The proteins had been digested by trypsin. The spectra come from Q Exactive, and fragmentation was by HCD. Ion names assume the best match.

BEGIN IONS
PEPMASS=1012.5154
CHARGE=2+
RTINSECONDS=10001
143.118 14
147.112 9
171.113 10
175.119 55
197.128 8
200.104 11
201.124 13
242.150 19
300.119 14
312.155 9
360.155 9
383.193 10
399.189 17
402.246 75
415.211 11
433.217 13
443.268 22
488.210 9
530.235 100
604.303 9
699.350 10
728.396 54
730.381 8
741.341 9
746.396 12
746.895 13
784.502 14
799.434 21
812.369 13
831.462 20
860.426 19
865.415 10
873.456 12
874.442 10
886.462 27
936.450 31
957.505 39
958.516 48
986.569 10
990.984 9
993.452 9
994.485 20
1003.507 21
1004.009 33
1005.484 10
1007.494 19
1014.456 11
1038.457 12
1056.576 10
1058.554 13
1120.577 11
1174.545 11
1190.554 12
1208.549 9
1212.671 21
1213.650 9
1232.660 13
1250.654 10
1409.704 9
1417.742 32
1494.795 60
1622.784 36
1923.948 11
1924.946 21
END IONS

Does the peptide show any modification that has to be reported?
Yes; cyclisation to pyroglutamate on the N-terminus.

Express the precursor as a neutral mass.
Applying (m/z − 1.00728) × 2 yields 2023.016 Da.

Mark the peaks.
mz,ion
175.12,y1
402.25,y3
604.30,y5
986.57,y9
1212.67,y11
1494.80,y14
415.21,b3
530.24,b4
741.34,b6
812.37,b7
1038.46,b9
1622.78,b15
799.43,y7-NH3
1190.55,b11-H2O
1003.51,p-H2O^2+
1004.01,p-NH3^2+
143.12,internal-VA-CO
171.11,internal-VA

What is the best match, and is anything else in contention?
1) (-17.03)-QFRDPNAPEVALVSDQVR (confidence 99%)

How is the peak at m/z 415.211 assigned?
The ion at m/z 415.211 is b3, corresponding to the first 3 residues (QFR), charge 1+.